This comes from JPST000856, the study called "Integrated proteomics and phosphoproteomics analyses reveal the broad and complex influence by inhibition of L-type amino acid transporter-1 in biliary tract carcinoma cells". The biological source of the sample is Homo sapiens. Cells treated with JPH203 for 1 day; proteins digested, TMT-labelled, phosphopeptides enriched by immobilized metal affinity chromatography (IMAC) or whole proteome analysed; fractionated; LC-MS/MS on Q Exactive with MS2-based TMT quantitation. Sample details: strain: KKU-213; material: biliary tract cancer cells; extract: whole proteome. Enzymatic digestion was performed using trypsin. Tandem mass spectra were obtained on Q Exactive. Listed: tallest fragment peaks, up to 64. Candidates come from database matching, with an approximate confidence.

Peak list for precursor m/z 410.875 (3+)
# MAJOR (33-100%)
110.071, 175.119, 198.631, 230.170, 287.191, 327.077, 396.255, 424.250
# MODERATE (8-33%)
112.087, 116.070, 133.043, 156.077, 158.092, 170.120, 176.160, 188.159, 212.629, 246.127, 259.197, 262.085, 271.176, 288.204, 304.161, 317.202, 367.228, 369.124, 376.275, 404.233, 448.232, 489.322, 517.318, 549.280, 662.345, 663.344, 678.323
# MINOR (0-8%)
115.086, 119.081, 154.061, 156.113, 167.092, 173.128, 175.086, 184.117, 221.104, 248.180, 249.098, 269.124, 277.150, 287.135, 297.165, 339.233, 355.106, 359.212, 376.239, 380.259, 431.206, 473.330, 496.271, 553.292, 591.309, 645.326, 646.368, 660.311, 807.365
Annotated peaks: {"175.119": "y1+", "288.204": "y2+", "448.232": "y3+", "549.280": "y4+", "678.323": "y5+", "807.365": "y6+", "287.191": "b1+", "424.250": "b2+", "212.629": "b2++", "553.292": "b3+", "277.150": "b3++", "158.092": "y1-NH3+", "271.176": "y2-NH3+", "431.206": "y3-NH3+", "660.311": "y5-H2O+", "259.197": "a1+", "396.255": "a2+", "262.085": "internal-TC(cam)", "110.071": "imm H", "112.087": "imm R-NH3", "133.043": "imm C(cam)", "230.170": "cleaved tag"}
Likeliest peptide: (tmt)-GHEETC(cam)IR
Est. probability: 99%
PTMs: a TMT 6/10/11-plex tag on the N-terminus and carbamidomethylation on C6
Explained intensity: 53%
Bond coverage: 7 of 7
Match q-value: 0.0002
Protein match: Cerebellar degeneration-related protein 2 (CDR2, Q01850)
Measured neutral mass: 1229.603 Da